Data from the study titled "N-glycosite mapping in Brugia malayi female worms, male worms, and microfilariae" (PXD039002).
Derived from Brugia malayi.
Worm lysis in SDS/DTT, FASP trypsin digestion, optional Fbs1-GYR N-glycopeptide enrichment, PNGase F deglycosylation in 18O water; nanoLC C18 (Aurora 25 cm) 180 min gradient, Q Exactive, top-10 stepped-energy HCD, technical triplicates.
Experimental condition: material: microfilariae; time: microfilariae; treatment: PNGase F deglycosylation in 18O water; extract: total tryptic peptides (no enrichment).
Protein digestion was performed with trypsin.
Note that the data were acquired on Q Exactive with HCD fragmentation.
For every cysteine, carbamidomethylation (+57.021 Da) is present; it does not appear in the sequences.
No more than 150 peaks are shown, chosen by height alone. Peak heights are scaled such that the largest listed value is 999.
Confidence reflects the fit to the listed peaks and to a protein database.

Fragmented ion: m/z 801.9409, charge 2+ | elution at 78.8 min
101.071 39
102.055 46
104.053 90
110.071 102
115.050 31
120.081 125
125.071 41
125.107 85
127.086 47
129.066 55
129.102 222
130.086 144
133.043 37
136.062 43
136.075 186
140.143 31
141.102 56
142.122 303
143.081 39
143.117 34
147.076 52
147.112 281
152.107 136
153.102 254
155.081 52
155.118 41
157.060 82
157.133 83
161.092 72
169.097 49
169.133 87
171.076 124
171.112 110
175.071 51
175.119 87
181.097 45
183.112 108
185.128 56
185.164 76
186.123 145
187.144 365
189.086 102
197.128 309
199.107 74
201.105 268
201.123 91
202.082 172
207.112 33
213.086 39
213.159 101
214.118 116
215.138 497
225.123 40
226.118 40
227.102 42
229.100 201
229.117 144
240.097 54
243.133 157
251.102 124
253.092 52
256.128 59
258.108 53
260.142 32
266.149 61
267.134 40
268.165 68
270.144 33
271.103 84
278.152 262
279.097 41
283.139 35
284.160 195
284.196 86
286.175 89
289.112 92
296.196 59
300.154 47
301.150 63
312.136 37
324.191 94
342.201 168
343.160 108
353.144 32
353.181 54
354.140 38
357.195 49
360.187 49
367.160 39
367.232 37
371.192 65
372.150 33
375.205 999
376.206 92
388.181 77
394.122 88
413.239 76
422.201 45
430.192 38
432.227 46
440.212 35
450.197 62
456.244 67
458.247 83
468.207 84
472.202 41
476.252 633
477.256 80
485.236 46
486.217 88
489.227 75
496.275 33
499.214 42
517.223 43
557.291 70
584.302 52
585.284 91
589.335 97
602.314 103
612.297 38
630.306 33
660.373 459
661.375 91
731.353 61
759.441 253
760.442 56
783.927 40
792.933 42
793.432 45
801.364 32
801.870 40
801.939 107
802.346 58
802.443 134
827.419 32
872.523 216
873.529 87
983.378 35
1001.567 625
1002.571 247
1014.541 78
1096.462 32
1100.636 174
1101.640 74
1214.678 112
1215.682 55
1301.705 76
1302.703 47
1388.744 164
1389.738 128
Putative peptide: LTSSNVELVAITPMK
Probability: 99%
Other contenders: nothing close
Elemental formula: C70H123N17O23S
Mass error: -1.6 ppm
Matched intensity: 74%
Cleavages seen: 13 of 14
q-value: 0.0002
Taxon: Brugia malayi
Neutral mass: 1601.867 Da
What each peak is:
375.205 → y3
476.252 → y4
1001.567 → y9
215.138 → b2
660.373 → y6
187.144 → a2
197.128 → b2-18
147.112 → y1
201.105 → internal PM-28
278.152 → y2
759.441 → y7
1002.571 → y9 iso1
129.102 → y1-18
872.523 → y8
229.100 → internal PM
284.160 → b3-18
1100.636 → y10
202.082 → internal SN
342.201 → internal VEL
1388.744 → y13
243.133 → internal EL
186.123 → internal NV-28
229.117 → internal VE
130.086 → y1-17
802.443 → precursor^2 iso1
1389.738 → y13 iso1
171.076 → internal TS-18
214.118 → internal NV
1214.678 → y11
171.112 → internal VA
343.160 → internal NVE
801.939 → precursor^2
602.314 → b6
189.086 → internal TS
213.159 → internal LV
589.335 → y5
324.191 → internal VEL-18
376.206 → y3 iso1
289.112 → internal SSN
201.123 → internal VE-28
661.375 → y6 iso1
585.284 → b6-17
104.053 → imm. M
286.175 → internal AIT
486.217 → b5-17
873.529 → y8 iso1
284.196 → internal LVA
271.103 → internal SSN-18
458.247 → y4-18
157.133 → internal AI-28
157.060 → internal SS-18
477.256 → y4 iso1
1014.541 → b10
388.181 → internal SSNV
1301.705 → y12
185.164 → internal LV-28
413.239 → internal ELVA
199.107 → internal TP
1101.640 → y10 iso1
161.092 → internal TS-28
268.165 → internal AIT-18
456.244 → internal NVEL
371.192 → b4-18
301.150 → internal SNV
731.353 → b7
185.128 → internal AI
760.442 → y7 iso1
1215.682 → y11 iso1
147.076 → internal SS-28
584.302 → b6-18
175.071 → internal SS
357.195 → y3-18
1302.703 → y12 iso1
102.055 → imm. E
485.236 → b5-18
181.097 → internal TP-18
793.432 → precursor-17^2
792.933 → precursor-18^2
225.123 → internal EL-18
430.192 → internal SNVE
283.139 → internal SNV-18
143.117 → internal VA-28
827.419 → b8-17
260.142 → y2-18